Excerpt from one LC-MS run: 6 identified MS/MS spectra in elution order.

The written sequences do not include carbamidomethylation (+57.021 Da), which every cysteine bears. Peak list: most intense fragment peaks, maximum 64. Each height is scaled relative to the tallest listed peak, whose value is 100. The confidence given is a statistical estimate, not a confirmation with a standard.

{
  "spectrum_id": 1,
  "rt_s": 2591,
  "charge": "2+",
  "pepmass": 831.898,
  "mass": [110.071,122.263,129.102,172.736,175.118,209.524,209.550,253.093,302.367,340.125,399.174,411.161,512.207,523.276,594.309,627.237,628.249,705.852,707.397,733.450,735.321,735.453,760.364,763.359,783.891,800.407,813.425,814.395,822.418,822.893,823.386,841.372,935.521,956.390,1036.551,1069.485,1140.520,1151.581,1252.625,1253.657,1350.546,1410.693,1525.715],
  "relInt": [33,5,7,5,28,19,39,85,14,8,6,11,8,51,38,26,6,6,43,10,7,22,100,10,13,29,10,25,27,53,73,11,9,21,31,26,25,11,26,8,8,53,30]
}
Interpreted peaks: 253.093 = b2, 823.386 = prec-NH3++, 822.893 = prec-H2O++, 1410.693 = y13, 523.276 = y4, 707.397 = y6, 594.309 = y5, 110.071 = immonium H, 1036.551 = y9, 1525.715 = y14, 175.118 = y1, 822.418 = y7, 1069.485 = b10, 627.237 = b6, 1252.625 = y11, 1140.520 = b11, 956.390 = b9, 411.161 = b4, 841.372 = b8, 1151.581 = y10, 763.359 = y14++, 935.521 = y8, 340.125 = b3, 512.207 = b5, 705.852 = y13++
Shortlist:
1) HDSATDTIDIAPNHR 0.99
Intensity explained: 69%; Cleavages seen: 12 of 14

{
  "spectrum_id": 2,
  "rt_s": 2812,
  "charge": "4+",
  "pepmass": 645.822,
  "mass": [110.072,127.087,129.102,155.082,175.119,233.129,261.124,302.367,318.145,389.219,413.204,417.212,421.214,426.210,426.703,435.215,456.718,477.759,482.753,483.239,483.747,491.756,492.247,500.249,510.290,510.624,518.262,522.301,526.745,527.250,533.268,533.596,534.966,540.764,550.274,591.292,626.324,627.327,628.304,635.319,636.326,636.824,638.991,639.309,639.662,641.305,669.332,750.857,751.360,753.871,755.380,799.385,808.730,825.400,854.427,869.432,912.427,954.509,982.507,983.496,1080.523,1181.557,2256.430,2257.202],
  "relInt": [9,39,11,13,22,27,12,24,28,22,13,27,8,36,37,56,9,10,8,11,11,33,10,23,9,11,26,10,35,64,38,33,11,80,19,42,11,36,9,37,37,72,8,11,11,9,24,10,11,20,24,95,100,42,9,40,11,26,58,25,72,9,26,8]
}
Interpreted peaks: 799.385 = y16++, 540.764 = y11++, 1080.523 = y11, 982.507 = b8, 435.215 = b7++, 591.292 = y12++, 825.400 = y8, 869.432 = b7, 533.268 = y16+++, 426.703 = b7-NH3++, 426.210 = b7-H2O++, 627.327 = b5, 491.756 = b8++, 318.145 = int PYG, 417.212 = int PYGV, 233.129 = int PY-CO, 954.509 = a8, 518.262 = int PYGVT, 669.332 = y14++, 755.380 = b6, 175.119 = y1, 413.204 = y8++, 261.124 = int PY, 912.427 = y9, 483.239 = b8-NH3++, 751.360 = y15++ isotope, 750.857 = y15++, 1181.557 = y12, 641.305 = y6, 456.718 = y9++, 110.072 = immonium H, 482.753 = b8-H2O++
Shortlist:
1) QVRDQQNLPYGVTPASPSGHSQGR with an M+1 precursor 0.90
Intensity explained: 57%; Cleavages seen: 12 of 23

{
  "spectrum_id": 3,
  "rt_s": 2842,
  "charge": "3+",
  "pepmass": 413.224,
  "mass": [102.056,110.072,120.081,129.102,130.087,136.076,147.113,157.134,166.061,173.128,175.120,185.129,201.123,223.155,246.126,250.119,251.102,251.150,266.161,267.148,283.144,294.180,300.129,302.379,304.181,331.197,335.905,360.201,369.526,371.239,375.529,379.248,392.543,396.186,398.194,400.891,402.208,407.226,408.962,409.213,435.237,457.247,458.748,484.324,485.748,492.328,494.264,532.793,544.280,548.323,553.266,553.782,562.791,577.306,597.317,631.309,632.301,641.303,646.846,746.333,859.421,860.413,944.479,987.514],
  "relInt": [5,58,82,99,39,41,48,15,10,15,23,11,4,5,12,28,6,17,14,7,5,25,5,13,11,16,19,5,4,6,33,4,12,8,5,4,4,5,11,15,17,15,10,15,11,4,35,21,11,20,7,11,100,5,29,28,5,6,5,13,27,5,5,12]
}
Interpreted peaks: 562.791 = y9++, 129.102 = y1-H2O, 120.081 = immonium F, 110.072 = immonium H, 147.113 = y1, 136.076 = immonium Y, 130.087 = y1-NH3, 494.264 = y8++, 375.529 = y9+++, 631.309 = y5, 859.421 = y7, 294.180 = y2, 251.150 = b2, 457.247 = y3, 266.161 = int HK, 746.333 = y6, 987.514 = y8, 553.782 = y9-H2O++, 544.280 = y4, 485.748 = y8-NH3++, 304.181 = b5++, 251.102 = int SY, 407.226 = prec-H2O+++, 944.479 = b8, 223.155 = a2, 492.328 = b4, 379.248 = b3
Shortlist:
1) IHKLDSSYFK 0.99
Intensity explained: 65%; Cleavages seen: 9 of 9

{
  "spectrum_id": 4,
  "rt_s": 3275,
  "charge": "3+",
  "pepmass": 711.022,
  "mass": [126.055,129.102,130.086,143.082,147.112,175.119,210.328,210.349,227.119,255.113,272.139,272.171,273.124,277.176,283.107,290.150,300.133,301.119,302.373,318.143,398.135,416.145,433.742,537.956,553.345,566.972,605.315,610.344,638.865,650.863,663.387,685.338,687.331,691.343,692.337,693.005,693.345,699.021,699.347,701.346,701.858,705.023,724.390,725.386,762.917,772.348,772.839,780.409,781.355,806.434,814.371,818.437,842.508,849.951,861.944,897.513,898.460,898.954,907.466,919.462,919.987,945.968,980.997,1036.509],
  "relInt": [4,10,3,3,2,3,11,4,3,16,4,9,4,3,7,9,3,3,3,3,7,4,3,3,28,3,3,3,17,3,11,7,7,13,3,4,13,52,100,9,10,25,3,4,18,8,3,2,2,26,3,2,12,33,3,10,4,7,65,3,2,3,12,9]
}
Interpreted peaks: 907.466 = y17++, 849.951 = y16++, 553.345 = y5, 806.434 = y15++, 705.023 = prec-H2O+++, 762.917 = y14++, 638.865 = y12++, 980.997 = y18++, 897.513 = y8, 290.150 = a2, 272.171 = y2, 898.954 = y17-NH3++, 898.460 = y17-H2O++, 416.145 = b3-NH3, 566.972 = y16+++, 301.119 = b2-NH3, 175.119 = y1, 143.082 = a1, 277.176 = y5++, 610.344 = y11++, 318.143 = b2, 300.133 = b2-H2O, 605.315 = y17+++, 781.355 = b14-NH3++
Shortlist:
1) (ac)-QFDSSTFGGHKSEKPALPR 0.99
Intensity explained: 44%; Cleavages seen: 11 of 18

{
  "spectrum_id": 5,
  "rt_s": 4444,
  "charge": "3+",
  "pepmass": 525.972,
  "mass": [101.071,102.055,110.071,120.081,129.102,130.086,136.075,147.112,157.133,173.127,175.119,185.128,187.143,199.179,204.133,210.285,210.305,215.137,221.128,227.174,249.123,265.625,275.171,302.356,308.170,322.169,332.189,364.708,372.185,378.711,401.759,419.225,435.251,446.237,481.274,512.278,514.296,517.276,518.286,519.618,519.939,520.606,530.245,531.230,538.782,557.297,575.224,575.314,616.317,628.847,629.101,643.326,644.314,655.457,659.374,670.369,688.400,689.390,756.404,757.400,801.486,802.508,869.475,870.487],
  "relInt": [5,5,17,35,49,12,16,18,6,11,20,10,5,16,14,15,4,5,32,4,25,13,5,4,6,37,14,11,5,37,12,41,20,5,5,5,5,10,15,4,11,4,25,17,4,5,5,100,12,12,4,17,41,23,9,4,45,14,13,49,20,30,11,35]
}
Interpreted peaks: 575.314 = y7, 129.102 = y1-H2O, 757.400 = b7-NH3, 688.400 = y8, 644.314 = b6-NH3, 419.225 = y5, 378.711 = b7-H2O++, 322.169 = b6-H2O++, 870.487 = b8-NH3, 530.245 = b5-H2O, 801.486 = y9, 435.251 = b8-H2O++, 147.112 = y1, 110.071 = immonium H, 531.230 = b5-NH3, 643.326 = b6-H2O, 199.179 = int LL-CO, 518.286 = y6, 332.189 = y4, 204.133 = y2, 756.404 = b7-H2O, 265.625 = b5-H2O++, 130.086 = y1-NH3, 308.170 = int GHL, 557.297 = y7-H2O, 101.071 = a1, 275.171 = y3, 227.174 = int LL
Shortlist:
1) QPQGHLLLIGVSGAGK with an M+1 precursor 0.90
Intensity explained: 63%; Cleavages seen: 9 of 15

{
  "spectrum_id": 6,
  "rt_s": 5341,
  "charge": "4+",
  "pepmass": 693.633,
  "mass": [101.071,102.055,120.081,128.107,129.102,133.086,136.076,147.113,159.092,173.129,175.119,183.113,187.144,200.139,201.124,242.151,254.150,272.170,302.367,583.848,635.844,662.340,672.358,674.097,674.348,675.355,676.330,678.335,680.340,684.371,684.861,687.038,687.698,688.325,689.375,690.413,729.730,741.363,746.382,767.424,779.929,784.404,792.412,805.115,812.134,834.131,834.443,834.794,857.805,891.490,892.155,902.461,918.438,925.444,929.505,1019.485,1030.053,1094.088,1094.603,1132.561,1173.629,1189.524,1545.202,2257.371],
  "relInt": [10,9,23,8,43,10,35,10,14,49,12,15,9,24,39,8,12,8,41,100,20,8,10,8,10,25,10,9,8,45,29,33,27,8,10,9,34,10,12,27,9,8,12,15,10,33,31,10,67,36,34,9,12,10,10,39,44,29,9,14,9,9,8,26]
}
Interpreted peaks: 857.805 = y24+++, 173.129 = a2, 1030.053 = y18++, 1019.485 = y8, 201.124 = b2, 891.490 = y25+++, 729.730 = y20+++, 687.038 = y18+++, 834.131 = y23+++, 1094.088 = y20++, 767.424 = y21+++, 675.355 = y5, 805.115 = y22+++, 183.113 = b2-H2O, 1132.561 = y9, 918.438 = y7, 254.150 = b3-H2O, 175.119 = y1, 689.375 = prec-NH3++++, 929.505 = y16-NH3++, 779.929 = y13++, 102.055 = immonium E, 242.151 = int LGA
Shortlist:
1) VTASLLGAPSKTSSLLILTENENEKR 0.99
Intensity explained: 44%; Cleavages seen: 13 of 25

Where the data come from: The origin of the sample is Homo sapiens. The proteins underwent trypsin digestion. Ions fragmented via HCD.